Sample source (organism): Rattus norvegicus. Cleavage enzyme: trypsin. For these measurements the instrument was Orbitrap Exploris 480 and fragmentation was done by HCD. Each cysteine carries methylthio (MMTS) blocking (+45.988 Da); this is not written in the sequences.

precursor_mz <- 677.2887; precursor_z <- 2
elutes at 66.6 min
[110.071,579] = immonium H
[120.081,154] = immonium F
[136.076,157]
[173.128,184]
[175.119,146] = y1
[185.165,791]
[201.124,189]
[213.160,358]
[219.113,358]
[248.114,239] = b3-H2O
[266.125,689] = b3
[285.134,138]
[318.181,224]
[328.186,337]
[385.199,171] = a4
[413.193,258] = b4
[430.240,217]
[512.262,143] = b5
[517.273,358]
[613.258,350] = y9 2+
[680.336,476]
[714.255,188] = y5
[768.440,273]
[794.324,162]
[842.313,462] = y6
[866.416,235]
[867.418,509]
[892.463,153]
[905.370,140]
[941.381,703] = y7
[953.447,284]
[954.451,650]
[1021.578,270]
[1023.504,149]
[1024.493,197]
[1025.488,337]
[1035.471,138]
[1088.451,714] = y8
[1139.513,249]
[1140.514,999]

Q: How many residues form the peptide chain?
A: Residue count: 11.

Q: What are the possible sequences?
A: {"GAHFVQLCCQR": 0.99}
Likely also present: VLDASWYSPGTR (2+, m/z 676.34): 213.160: b2; 328.186: b3; 430.240: y4; 517.273: y5; 680.336: y6; 866.416: y7; 953.447: y8; 1139.513: y10